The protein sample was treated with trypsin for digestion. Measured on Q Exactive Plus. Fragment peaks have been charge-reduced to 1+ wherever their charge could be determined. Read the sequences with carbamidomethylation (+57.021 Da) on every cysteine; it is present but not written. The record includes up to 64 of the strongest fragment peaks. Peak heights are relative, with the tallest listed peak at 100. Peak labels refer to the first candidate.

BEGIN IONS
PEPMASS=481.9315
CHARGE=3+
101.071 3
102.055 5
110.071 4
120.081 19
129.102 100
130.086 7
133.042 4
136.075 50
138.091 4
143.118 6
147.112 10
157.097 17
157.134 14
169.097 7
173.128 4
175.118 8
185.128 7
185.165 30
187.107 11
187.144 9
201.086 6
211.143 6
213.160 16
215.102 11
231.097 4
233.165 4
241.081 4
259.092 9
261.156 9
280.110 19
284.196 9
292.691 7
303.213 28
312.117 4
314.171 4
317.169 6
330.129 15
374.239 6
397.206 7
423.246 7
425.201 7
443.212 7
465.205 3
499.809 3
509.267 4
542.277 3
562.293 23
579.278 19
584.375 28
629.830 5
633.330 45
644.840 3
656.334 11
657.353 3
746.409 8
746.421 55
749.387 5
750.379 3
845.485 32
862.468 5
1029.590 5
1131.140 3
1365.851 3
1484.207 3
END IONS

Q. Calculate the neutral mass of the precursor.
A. Mass (neutral) 1442.773 Da, computed as (m/z − 1.00728) × 3.

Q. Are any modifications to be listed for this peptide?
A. No modification to report.

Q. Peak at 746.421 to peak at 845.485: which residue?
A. Between the peaks lies a gap of 99.064, matching valine (V), for which the residue mass is 99.068.

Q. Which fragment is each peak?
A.
ion	m/z
y1 +R	175.118
y2 +K	303.213
y5 +GSD	562.293
y6 +A	633.330
y6(2+)	317.169
y7 +I	746.421
y8 +V	845.485
y8(2+)	423.246
b2 +GV	157.097
a2	129.102
int AI-28	157.134
int AI	185.128
int IV-28	185.165
int EA	201.086
int IV	213.160
int EE-28	231.097
int EE-18	241.081
int EE	259.092
int AIV	284.196
int EEA-18	312.117
int EAI	314.171
int EEA	330.129
int EEAI	443.212
immonium E	102.055

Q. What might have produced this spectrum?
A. GVEEAIVIAGSDKR, 0.99